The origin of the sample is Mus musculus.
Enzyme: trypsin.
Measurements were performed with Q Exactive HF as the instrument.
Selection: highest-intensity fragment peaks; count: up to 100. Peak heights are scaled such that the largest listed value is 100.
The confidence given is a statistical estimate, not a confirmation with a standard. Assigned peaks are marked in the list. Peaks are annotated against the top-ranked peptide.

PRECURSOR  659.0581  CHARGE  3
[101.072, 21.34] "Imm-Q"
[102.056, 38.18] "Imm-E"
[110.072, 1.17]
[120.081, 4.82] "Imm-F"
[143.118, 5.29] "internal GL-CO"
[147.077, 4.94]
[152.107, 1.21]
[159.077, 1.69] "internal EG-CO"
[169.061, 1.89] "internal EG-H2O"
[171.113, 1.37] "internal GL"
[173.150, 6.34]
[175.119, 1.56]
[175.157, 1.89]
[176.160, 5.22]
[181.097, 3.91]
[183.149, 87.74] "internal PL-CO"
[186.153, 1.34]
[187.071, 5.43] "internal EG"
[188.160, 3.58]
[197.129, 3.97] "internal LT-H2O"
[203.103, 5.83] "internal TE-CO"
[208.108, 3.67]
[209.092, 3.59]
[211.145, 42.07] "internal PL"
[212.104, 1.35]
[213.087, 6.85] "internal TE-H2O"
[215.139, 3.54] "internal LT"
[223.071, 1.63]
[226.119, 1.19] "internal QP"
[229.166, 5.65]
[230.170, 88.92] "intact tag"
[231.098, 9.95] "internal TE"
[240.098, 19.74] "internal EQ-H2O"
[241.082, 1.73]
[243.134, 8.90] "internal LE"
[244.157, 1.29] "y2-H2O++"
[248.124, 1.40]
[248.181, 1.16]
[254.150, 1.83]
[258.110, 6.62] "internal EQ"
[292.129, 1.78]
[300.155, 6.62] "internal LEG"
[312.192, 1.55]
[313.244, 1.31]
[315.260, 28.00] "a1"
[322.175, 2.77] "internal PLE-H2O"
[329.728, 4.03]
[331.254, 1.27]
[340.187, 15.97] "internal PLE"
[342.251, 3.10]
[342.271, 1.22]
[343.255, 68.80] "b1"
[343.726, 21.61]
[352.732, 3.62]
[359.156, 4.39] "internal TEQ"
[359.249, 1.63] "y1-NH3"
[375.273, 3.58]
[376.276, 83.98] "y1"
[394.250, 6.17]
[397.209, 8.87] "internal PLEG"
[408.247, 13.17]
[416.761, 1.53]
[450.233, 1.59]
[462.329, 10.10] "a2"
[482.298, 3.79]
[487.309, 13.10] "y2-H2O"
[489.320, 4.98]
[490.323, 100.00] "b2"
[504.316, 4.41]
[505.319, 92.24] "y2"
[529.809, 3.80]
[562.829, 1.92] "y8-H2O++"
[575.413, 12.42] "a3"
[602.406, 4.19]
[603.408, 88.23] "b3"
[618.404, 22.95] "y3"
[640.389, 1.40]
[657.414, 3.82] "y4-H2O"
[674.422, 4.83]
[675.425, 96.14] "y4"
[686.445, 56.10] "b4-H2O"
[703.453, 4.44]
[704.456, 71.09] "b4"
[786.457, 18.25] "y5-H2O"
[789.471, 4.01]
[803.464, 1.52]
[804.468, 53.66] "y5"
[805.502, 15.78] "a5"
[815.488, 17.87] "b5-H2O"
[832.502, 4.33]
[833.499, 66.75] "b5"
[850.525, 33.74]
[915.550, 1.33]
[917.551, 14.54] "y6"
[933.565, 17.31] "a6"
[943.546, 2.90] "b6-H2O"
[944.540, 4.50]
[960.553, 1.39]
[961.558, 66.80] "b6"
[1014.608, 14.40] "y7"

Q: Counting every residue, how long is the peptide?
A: Residues: 13.

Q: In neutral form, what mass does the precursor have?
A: Computed: 1974.152 Da. Method: (m/z − 1.00728) × 3.

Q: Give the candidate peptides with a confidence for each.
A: (+229.16)-IFLTEQPLEGLEK(+229.16)
How sure: confident
Other candidates: none in contention

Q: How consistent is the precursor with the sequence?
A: m/z calculated: 659.0554. Resulting error: +4.1 ppm.

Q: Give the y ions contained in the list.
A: y1, y2, y3, y4, y5, y6 and y7.

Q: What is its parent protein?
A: Dystrophin (Dmd, P11531), residues 2864 to 2876.